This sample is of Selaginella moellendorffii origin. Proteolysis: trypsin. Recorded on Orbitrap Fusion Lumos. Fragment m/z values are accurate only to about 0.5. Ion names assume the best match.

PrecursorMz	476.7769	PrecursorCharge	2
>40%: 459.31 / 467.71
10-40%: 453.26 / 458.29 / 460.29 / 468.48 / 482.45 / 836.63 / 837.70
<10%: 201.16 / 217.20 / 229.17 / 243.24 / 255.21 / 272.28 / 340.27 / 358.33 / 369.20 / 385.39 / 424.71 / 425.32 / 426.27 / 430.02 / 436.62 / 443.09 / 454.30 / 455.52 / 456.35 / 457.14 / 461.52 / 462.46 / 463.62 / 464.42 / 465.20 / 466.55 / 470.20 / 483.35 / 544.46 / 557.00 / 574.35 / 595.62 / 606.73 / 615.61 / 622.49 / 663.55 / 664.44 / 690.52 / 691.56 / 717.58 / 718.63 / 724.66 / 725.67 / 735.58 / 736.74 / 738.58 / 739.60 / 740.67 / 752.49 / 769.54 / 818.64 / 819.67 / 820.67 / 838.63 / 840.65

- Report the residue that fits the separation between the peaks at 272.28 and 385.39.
  With a residue mass of 113.08, leucine or isoleucine (L/I) matches the gap of 113.11.

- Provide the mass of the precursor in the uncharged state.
  Multiplying (m/z − 1.00728) by 2 gives a neutral mass of 951.539 Da.

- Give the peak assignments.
  y2 +PR 272.28; y3 +I 385.39; y4 +P 482.45; y6 +EL 724.66; b2 +EV 229.17; b3 +E 358.33; y2-NH3 255.21; y4-H2O 464.42; b3-H2O 340.27; b4-H2O 453.26; b6-H2O 663.55; a2 201.16; precursor-H2O(2+) 467.71; b4-H2O+i 454.30; y4+i 483.35; b6-H2O+i 664.44; y6+i 725.67

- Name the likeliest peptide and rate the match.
  EVELPIPR
Confidence in the match: high